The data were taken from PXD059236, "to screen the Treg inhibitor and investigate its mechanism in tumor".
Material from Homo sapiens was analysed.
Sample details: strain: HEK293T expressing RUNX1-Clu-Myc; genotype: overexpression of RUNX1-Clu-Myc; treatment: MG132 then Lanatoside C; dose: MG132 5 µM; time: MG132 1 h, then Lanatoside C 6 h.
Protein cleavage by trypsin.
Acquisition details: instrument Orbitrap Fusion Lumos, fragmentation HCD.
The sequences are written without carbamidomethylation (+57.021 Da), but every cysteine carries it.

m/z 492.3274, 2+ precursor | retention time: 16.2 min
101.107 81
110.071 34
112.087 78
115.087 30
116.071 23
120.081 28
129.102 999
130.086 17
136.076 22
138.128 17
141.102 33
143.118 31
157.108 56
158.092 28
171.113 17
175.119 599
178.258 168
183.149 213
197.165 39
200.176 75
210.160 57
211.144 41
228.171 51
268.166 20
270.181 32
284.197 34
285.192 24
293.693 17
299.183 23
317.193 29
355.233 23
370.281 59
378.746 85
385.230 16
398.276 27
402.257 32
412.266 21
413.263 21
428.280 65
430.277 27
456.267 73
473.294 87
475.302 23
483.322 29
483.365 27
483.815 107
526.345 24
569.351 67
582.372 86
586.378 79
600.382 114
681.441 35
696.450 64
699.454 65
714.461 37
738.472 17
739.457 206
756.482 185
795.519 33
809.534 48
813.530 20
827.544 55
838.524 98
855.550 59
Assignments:
- 175.119: y1 +R
- 402.257: y3 +AR
- 473.294: y4 +A
- 586.378: y5 +I
- 293.693: y5²⁺
- 756.482: y7 +GL
- 378.746: y7²⁺
- 855.550: y8 +V
- 428.280: y8²⁺
- 228.171: b2 +KV
- 285.192: b3 +G
- 398.276: b4 +L
- 809.534: b8
- 157.108: y1-H2O
- 158.092: y1-NH3
- 385.230: y3-NH3
- 456.267: y4-NH3
- 569.351: y5-NH3
- 739.457: y7-NH3
- 838.524: y8-NH3
- 210.160: b2-H2O
- 211.144: b2-NH3
- 268.166: b3-NH3
- 101.107: a1
- 200.176: a2
- 370.281: a4
- 483.322: p-H2O²⁺
- 483.815: p-NH3²⁺
- 143.118: internal GL-CO
- 171.113: internal GL
- 270.181: internal VGL
- 284.197: internal GLI
- 299.183: internal AAR
- 355.233: internal GLIA
- 412.266: internal IAAR
- 112.087: imm R-NH3
Likeliest peptide: KVGLIAARR
Confidence: 99%
Theoretical neutral mass: 982.6400 Da
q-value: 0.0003
Protein match: Large ribosomal subunit protein uL2 (RPL8, P62917)
Species: Homo sapiens
Observed mass: 982.640 Da
Order taken from the database: A7-R8